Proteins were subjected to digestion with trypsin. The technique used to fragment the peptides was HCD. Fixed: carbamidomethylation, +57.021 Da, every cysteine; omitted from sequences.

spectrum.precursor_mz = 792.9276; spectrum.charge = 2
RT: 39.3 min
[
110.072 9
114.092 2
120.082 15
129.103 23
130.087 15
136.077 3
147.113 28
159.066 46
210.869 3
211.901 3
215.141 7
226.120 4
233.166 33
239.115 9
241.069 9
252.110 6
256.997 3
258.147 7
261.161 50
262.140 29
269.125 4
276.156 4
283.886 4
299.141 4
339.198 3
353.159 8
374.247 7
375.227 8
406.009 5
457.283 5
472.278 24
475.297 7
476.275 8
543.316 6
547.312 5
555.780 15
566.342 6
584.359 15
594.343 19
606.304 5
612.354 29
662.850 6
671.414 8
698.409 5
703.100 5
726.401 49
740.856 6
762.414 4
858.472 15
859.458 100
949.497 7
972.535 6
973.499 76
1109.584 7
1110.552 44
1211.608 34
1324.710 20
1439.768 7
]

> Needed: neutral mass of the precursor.
1583.841 Da, obtained as 2 × (m/z − 1.00728).

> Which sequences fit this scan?
FLITHNPTNATLN(deam)K 0.99

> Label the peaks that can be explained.
H immonium at 110.072, F immonium at 120.082, y1-H2O at 129.103, y1-NH3 at 130.087, y1 at 147.113, int. IT at 215.141, a2 at 233.166, int. TH at 239.115, int. HN at 252.110, b2 at 261.161, y2 at 262.140, int. THN at 353.159, b3 at 374.247, y3 at 375.227, b4-H2O at 457.283, b4 at 475.297, y4 at 476.275, y5 at 547.312, y10^2 at 555.780, a5 at 584.359, b5-H2O at 594.343, y11^2 at 606.304, b5 at 612.354, y12^2 at 662.850, b6 at 726.401, y7 at 762.414, y8 at 859.458, y9 at 973.499, b10 at 1109.584, y10 at 1110.552, y11 at 1211.608, y12 at 1324.710